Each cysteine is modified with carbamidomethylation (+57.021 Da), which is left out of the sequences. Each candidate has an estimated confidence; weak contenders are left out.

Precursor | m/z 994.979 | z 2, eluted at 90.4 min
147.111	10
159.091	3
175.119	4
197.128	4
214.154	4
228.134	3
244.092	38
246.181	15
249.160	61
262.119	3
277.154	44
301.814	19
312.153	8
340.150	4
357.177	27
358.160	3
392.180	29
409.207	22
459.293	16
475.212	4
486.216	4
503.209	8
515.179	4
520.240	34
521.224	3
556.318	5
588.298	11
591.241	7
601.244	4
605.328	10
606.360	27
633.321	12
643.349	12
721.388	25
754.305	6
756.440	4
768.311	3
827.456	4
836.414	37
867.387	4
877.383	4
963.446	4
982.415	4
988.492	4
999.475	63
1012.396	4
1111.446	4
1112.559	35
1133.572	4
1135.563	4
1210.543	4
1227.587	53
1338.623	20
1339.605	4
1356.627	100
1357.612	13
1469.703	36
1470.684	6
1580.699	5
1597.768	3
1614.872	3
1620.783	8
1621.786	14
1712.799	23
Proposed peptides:
#1 YLDQIEDLYDDFNVVK (confidence 0.99)
PTMs: none
Elemental formula: C91H133N19O31
Theoretical neutral mass: 1987.9415 Da
Matched intensity: 78%
Bond coverage: 13 of 15
Protein: ArsA/GET3 Anion-transporting ATPase-like domain-containing protein (SMACR_06616, A0A8S8ZQ68)
Position in protein: 295-310
Measured neutral mass: 1987.943 Da
Order not shown by the fragments: Y1-L2, N13-V14
Peaks accounted for:
147.111	10 [y1]
159.091	3 [unassigned]
175.119	4 [unassigned]
197.128	4 [unassigned]
214.154	4 [unassigned]
228.134	3 [unassigned]
244.092	38 [int(DQ)]
246.181	15 [y2]
249.160	61 [a2]
262.119	3 [int(FN)]
277.154	44 [b2]
301.814	19 [unassigned]
312.153	8 [unassigned]
340.150	4 [int(IED-H2O)]
357.177	27 [int(LDQ)]
358.160	3 [int(IED)]
392.180	29 [b3]
409.207	22 [unassigned]
459.293	16 [y4]
475.212	4 [unassigned]
486.216	4 [int(DQIE)]
503.209	8 [b4-NH3]
515.179	4 [unassigned]
520.240	34 [b4]
521.224	3 [int(EDLY)]
556.318	5 [unassigned]
588.298	11 [unassigned]
591.241	7 [unassigned]
601.244	4 [unassigned]
605.328	10 [a5]
606.360	27 [y5]
633.321	12 [b5]
643.349	12 [unassigned]
721.388	25 [y6]
754.305	6 [unassigned]
756.440	4 [unassigned]
768.311	3 [unassigned]
827.456	4 [unassigned]
836.414	37 [y7]
867.387	4 [unassigned]
877.383	4 [b7]
963.446	4 [unassigned]
982.415	4 [unassigned]
988.492	4 [unassigned]
999.475	63 [y8]
1012.396	4 [unassigned]
1111.446	4 [unassigned]
1112.559	35 [y9]
1133.572	4 [unassigned]
1135.563	4 [unassigned]
1210.543	4 [unassigned]
1227.587	53 [y10]
1338.623	20 [y11-H2O]
1339.605	4 [y11-NH3]
1356.627	100 [y11]
1357.612	13 [unassigned]
1469.703	36 [y12]
1470.684	6 [unassigned]
1580.699	5 [unassigned]
1597.768	3 [y13]
1614.872	3 [unassigned]
1620.783	8 [unassigned]
1621.786	14 [unassigned]
1712.799	23 [y14]

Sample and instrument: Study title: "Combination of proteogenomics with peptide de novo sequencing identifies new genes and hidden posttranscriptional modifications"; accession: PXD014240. Material from Sordaria macrospora was analysed. Sample conditions: strain: R19027 (wild type); genotype: wild type; genome: PRJNA391581; material: mycelium; time: 7 days; medium: BMM liquid medium; method: trypsin digestion, pH 8. For digestion, trypsin was used.